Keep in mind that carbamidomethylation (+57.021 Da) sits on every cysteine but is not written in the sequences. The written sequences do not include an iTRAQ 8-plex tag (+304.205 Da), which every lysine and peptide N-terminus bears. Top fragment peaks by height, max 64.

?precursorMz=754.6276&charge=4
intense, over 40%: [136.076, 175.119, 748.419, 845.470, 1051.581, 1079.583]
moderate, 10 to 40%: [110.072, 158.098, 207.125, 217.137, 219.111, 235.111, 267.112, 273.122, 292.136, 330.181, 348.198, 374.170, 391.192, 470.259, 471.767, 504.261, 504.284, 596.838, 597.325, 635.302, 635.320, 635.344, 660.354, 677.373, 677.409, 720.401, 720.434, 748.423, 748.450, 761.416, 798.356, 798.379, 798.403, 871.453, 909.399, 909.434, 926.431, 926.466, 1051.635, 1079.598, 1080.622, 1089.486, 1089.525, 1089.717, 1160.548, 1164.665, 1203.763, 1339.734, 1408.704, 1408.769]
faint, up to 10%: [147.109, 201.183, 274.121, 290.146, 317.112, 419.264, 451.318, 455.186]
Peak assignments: immonium H 110.072; immonium Y 136.076; y1 175.119; y2-NH3 273.122; y2 290.146; y3-NH3 374.170; y3 391.192; b6++ 471.767; y4 504.284; b8++ 596.838; y5 635.320; b3-NH3 660.354; b4 748.423; b11-H2O++ 761.416; y6 798.379; b5 845.470; b13++ 871.453; y7-NH3 909.399; y7 926.431; b7 1079.583; y8 1089.486; y9 1160.548; b9 1339.734; b10-H2O 1408.769
Top candidate: RSEAPPHIFSISDNAYQYMLTDR - 0.99
Modified residues: only the fixed ones
Formula: C126[13C]7H203N36[15N]O41S
Monoisotopic mass: 3014.4863 Da
Error: -1.7 ppm
Backbone bonds with an ion: 16 of 22
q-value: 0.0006
From protein: Myosin-7 (MYH7, A0ABI7YM36)
Protein positions: 147-169
Order not fixed by the main ion series: R1-A4, S10-D13

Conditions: Sample origin: Felis catus. Sample details: time: 7 days post-infection. The digesting enzyme was trypsin. Instrument | TripleTOF 5600.